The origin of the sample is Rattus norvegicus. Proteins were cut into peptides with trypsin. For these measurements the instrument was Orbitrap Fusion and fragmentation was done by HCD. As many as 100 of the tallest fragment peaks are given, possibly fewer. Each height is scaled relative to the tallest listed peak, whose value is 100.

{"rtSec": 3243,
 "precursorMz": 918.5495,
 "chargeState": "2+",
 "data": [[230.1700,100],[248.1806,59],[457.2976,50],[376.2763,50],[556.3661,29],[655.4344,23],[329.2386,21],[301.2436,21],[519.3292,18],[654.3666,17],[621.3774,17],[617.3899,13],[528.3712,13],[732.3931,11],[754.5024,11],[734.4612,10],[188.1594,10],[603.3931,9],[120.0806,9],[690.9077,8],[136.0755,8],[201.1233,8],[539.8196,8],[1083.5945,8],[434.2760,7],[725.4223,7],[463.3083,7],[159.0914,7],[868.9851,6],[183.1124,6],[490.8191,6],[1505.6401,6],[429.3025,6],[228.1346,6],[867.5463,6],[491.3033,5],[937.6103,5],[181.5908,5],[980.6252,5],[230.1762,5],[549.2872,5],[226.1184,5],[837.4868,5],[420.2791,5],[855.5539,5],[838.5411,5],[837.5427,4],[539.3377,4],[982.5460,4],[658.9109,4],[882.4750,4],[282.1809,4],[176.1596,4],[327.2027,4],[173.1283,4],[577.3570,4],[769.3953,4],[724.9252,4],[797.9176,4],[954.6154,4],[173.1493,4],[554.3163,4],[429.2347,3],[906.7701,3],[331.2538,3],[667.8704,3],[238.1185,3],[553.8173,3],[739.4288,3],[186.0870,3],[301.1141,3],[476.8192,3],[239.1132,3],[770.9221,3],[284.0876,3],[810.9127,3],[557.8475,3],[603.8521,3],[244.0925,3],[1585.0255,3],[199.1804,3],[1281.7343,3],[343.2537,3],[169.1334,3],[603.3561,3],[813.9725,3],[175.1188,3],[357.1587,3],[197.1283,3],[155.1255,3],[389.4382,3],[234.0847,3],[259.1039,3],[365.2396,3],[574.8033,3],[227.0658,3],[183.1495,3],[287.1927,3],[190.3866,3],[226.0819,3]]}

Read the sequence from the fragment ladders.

A neutral mass of 1835.084 Da follows from the precursor at m/z 918.5495 with charge 2+.

y ions: C-terminus first, starting mass water plus a proton (19.018):
y1 376.2763: +357.2585 = K(+229.16)
y2 491.3033: +115.0270 = D
y3 654.3666: +163.0633 = Y
y4 769.3953: +115.0287 = D
y5 882.4750: +113.0797 = L/I
MH+ minus the last y ion: 953.62 = a stretch of undetermined residues

b series | from N-terminus | start H+ (1.007):
b1 329.2386: +328.2313 = V with the terminal +229.16
b2 457.2976: +128.0590 = Q
b3 556.3661: +99.0685 = V
b4 655.4344: +99.0683 = V
b5 754.5024: +99.0680 = V
b6 855.5539: +101.0515 = T
b7 954.6154: +99.0615 = V

Match: [+229.1629]-VQVVVTVLDYDK[+229.1629], calculated mass 1835.081 Da. The steps do not tell L from I, so the letters chosen there are not shown by the ladders.

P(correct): 99%
Peaks accounted for: 376.2763 [y1] | 491.3033 [y2] | 654.3666 [y3] | 769.3953 [y4] | 882.4750 [y5] | 329.2386 [b1] | 457.2976 [b2] | 556.3661 [b3] | 655.4344 [b4] | 754.5024 [b5] | 855.5539 [b6] | 954.6154 [b7] | 539.3377 [b3-NH3] | 837.5427 [b6-H2O] | 301.2436 [a1] | 429.3025 [a2] | 528.3712 [a3] | 327.2027 [int(QVV)] | 429.2347 [int(TVLD)] | 136.0755 [imm(Y)] | 230.1700 [whole tag]